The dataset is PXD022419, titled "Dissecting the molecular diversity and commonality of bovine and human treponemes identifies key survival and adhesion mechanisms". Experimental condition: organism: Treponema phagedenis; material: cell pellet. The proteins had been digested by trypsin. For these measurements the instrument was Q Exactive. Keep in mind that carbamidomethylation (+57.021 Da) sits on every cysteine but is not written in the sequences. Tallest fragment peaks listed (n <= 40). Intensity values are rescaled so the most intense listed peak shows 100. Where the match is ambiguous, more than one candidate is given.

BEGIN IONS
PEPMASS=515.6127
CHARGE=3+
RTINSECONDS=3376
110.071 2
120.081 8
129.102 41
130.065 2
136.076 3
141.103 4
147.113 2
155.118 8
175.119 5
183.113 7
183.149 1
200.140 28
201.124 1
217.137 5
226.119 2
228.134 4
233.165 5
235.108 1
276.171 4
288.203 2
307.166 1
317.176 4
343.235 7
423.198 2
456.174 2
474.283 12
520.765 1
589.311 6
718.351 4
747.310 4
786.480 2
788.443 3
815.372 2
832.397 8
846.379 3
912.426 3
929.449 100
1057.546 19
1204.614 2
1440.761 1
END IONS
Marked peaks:
175.119  y1 +R
288.203  y2 +L
474.283  y3 +W
589.311  y4 +D
718.351  y5 +E
832.397  y6 +N
929.449  y7 +P
1057.546  y8 +K
1204.614  y9 +F
228.134  b2 +NI
815.372  y6-NH3
912.426  y7-NH3
520.765  y8-NH3(2+)
200.140  a2
276.171  internal-FK
456.174  internal-PNED
120.081  immonium F
What it could be:
#1 NILFKPNEDWLR, 99%
Chemical formula: C72H109N19O19
Share of listed intensity explained: 65%
Cleavages seen: 10 of 11
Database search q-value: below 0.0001
Protein match: S-methyl-5-thioribose kinase (mtnK, A0A0B7GTS0)
Location: 188-199
Neutral mass: 1543.816 Da
Order not fixed by the main ion series: N1-I2